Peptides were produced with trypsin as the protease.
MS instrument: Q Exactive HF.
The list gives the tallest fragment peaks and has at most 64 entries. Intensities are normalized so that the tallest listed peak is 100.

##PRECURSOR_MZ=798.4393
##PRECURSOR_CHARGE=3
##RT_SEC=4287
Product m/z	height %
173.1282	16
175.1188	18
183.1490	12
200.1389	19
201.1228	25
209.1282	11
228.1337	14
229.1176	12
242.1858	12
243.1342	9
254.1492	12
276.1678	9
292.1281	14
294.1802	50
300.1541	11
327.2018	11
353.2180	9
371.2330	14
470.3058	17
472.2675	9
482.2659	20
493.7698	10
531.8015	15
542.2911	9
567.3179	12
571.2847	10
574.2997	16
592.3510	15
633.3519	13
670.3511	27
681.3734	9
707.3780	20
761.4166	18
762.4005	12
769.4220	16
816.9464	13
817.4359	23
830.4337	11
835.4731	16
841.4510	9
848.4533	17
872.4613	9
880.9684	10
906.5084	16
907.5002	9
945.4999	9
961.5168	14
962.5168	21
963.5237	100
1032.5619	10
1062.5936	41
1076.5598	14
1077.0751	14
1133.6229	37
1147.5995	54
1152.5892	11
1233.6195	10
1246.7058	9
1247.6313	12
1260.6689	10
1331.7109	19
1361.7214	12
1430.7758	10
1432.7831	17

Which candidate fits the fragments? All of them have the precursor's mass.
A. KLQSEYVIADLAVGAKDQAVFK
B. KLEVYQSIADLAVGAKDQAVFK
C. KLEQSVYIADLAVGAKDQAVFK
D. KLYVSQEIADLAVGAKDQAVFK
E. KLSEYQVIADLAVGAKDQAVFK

Result: B, KLEVYQSIADLAVGAKDQAVFK.

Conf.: near certain
Annotated peaks:
294.1802 y2
592.3510 y5
707.3780 y6
835.4731 y7
906.5084 y8
963.5237 y9
482.2659 y9 2+
1062.5936 y10
531.8015 y10 2+
1133.6229 y11
567.3179 y11 2+
1246.7058 y12
1361.7214 y13
681.3734 y13 2+
1432.7831 y14
816.9464 y16 2+
880.9684 y17 2+
962.5168 y18 2+
1076.5598 y20 2+
242.1858 b2
371.2330 b3
470.3058 b4
633.3519 b5
761.4166 b6
848.4533 b7
961.5168 b8
1032.5619 b9
1147.5995 b10
574.2997 b10 2+
1260.6689 b11
1331.7109 b12
1430.7758 b13
276.1678 y2-H2O
945.4999 y9-H2O
872.4613 y17-NH3 2+
353.2180 b3-H2O
830.4337 b7-H2O
472.2675 b8-H2O 2+
173.1282 internal SI-CO
200.1389 internal AK
201.1228 internal SI
228.1337 internal AVG
229.1176 internal EV
243.1342 internal LE
292.1281 internal YQ
300.1541 internal IAD